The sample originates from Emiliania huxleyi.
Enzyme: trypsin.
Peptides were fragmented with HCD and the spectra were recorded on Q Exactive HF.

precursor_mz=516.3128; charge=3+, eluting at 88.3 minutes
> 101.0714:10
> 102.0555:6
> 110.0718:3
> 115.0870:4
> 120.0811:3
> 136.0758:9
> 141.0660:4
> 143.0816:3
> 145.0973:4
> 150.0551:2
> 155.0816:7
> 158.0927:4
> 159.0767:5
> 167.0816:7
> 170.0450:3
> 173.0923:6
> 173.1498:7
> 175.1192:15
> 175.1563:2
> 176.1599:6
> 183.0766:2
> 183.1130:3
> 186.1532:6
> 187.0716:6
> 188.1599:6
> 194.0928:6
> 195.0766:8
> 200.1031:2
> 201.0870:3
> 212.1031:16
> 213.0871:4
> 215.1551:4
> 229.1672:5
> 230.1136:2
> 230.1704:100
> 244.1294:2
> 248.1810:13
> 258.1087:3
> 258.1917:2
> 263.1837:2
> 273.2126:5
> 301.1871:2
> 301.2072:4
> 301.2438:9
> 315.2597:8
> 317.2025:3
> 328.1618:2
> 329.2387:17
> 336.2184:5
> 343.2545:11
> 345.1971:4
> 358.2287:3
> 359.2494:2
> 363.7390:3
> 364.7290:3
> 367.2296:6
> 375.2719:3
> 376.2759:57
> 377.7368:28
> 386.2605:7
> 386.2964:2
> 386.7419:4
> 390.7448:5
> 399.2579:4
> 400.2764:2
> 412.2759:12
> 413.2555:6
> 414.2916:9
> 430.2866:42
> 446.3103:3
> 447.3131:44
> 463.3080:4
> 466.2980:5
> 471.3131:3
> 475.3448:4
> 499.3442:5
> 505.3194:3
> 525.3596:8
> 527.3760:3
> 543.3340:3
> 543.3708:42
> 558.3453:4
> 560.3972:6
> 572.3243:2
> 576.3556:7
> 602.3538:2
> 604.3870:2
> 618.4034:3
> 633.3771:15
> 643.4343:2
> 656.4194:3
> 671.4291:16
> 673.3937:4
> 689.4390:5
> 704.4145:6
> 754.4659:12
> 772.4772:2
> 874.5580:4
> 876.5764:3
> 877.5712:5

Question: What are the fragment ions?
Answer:
| m/z | ion |
|---|---|
| 101.0714 | imm(Q) |
| 102.0555 | imm(E) |
| 200.1031 | internal-AAG |
| 230.1704 | intact tag |
| 244.1294 | internal-TAA |
| 258.1087 | internal-AGE |
| 301.2438 | a1+ |
| 329.2387 | b1+ |
| 359.2494 | y1-NH3+ |
| 376.2759 | y1+ |
| 412.2759 | b2-H2O+ |
| 430.2866 | b2+ |
| 447.3131 | y2+ |
| 525.3596 | b3-H2O+ |
| 543.3708 | b3+ |
| 558.3453 | y3-H2O+ |
| 576.3556 | y3+ |
| 633.3771 | y4+ |
| 643.4343 | a4+ |
| 671.4291 | b4+ |
| 704.4145 | y5+ |
| 754.4659 | b5-H2O+ |
| 772.4772 | b5+ |

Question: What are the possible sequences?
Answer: [+229.1629]-VTIQTAAGEAK[+229.1629], very high, 99%

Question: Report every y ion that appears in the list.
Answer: y1, y2, y3, y4 and y5.